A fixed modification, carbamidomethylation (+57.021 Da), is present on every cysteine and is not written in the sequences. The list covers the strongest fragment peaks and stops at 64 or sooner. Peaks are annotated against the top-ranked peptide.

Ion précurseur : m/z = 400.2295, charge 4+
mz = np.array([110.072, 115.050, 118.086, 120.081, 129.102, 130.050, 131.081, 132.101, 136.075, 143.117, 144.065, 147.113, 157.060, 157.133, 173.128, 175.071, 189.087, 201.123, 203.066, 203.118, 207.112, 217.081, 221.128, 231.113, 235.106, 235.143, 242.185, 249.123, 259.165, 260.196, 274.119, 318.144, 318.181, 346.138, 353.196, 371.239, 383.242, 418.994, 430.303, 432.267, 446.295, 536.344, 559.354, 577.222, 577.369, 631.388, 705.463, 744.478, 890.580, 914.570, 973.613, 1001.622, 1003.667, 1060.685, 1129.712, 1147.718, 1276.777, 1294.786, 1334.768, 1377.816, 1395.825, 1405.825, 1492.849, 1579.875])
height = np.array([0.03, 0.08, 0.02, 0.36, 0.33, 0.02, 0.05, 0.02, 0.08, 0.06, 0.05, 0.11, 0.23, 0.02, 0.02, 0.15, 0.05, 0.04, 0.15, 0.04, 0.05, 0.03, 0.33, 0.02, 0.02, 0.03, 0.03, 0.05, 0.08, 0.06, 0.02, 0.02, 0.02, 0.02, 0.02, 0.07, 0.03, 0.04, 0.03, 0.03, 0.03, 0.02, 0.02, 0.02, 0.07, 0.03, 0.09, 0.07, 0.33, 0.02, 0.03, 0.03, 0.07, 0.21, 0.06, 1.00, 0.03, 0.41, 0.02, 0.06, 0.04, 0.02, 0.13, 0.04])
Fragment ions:
* 120.081 = immonium F
* 129.102 = y(1)-H2O+
* 147.113 = y(1)+
* 175.071 = a(2)+
* 189.087 = internal DT-CO
* 203.066 = b(2)+
* 207.112 = internal FS-CO
* 217.081 = internal DT
* 221.128 = internal TF-CO
* 231.113 = internal TF-H2O
* 235.106 = internal FS
* 242.185 = y(2)-H2O+
* 249.123 = internal TF
* 260.196 = y(2)+
* 318.181 = internal FGL
* 383.242 = y(11)+++
* 430.303 = y(4)+
* 432.267 = y(12)+++
* 577.222 = b(6)-H2O+
* 577.369 = y(5)+
* 705.463 = y(6)+
* 890.580 = y(8)+
* 1003.667 = y(9)+
* 1060.685 = y(10)+
* 1129.712 = y(11)-H2O+
* 1147.718 = y(11)+
* 1276.777 = y(12)-H2O+
* 1294.786 = y(12)+
* 1377.816 = y(13)-H2O+
* 1395.825 = y(13)+
* 1492.849 = y(14)-H2O+
Interpretation: SDTFSGIGKKFGLLK 99%
Observed mass: 1596.889 Da

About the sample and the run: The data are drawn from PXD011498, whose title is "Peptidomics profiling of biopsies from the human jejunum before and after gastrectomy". Taxon: Homo sapiens. Sample conditions: material: jejunum biopsy tissue; extract: peptides, guanidine HCl homogenate, acetonitrile precipitation, HLB solid phase extraction, reduced and alkylated. Sample preparation did not include digestion with a protease. The data come from Q Exactive.